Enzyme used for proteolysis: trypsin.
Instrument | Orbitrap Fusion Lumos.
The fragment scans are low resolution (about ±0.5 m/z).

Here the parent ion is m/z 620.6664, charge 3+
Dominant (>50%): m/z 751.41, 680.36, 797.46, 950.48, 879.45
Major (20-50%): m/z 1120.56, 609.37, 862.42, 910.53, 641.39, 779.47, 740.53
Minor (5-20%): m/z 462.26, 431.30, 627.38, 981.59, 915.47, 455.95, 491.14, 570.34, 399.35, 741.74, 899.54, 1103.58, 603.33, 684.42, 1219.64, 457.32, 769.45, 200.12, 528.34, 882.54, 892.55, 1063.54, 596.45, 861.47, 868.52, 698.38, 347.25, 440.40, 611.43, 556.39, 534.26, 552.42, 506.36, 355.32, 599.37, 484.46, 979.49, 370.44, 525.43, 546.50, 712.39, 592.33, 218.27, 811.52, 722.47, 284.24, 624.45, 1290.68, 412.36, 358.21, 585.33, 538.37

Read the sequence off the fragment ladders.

The precursor has m/z 620.6664 and charge 3+, which gives a neutral mass of 1858.977 Da.

Reading the y ions from the C-terminus, with water plus a proton (19.018) as the start:
y2 218.27: +199.25 = perhaps A + K/Q (order unknown)
y3 347.25: +128.98 = E
y4 462.26: +115.01 = D
y5 609.37: +147.11 = F
y6 680.36: +70.99 = A
y7 751.41: +71.05 = A
y8 879.45: +128.04 = K/Q
y9 950.48: +71.03 = A
y10 1063.54: +113.06 = L/I
y11 1120.56: +57.02 = G
y12 1219.64: +99.08 = V
y13 1290.68: +71.04 = A
Taking the last y ion from MH+ leaves 569.30 = unidentified residues

The b series is read from the N-terminus and starts from a proton (1.007):
b ion 284.24: +283.23 = perhaps P + W (order unknown)
b ion 355.32: +71.08 = A
b ion 570.34: +215.02 = perhaps K/Q + S, or N + T (order unknown)
b ion 641.39: +71.05 = A
b ion 740.53: +99.14 = V
b ion 797.46: +56.93 = G
b ion 910.53: +113.07 = L/I
b ion 981.59: +71.06 = A

Result: <283.23>A<215.02>AVGLA(K/Q)AAFDE<199.25>, incomplete where a mass is shown. Leu and Ile weigh the same, so both are written L.

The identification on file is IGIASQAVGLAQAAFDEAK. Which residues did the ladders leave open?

283.23: IGI, 283.190 by calculation
215.02: SQ, 215.091 by calculation
199.25: AK, 199.132 by calculation
Calculated mass 1858.979 Da; observed 1858.977 Da.

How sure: secure
Fragment assignments:
- y2-H2O+, 200.12
- y2+, 218.27
- b3+, 284.24
- y3+, 347.25
- b4+, 355.32
- b9++, 399.35
- y8++, 440.40
- b10++, 455.95
- y4+, 462.26
- b11++, 491.14
- b12-H2O++, 546.50
- b6+, 570.34
- y5-NH3+, 592.33
- y5+, 609.37
- b7-NH3+, 624.45
- b7+, 641.39
- y6+, 680.36
- b8-H2O+, 722.47
- b8+, 740.53
- y7+, 751.41
- b9-H2O+, 779.47
- b9+, 797.46
- y8-H2O+, 861.47
- y8-NH3+, 862.42
- y8+, 879.45
- b10-H2O+, 892.55
- b10+, 910.53
- y9+, 950.48
- b11+, 981.59
- y10+, 1063.54
- y11-NH3+, 1103.58
- y11+, 1120.56
- y12+, 1219.64
- y13+, 1290.68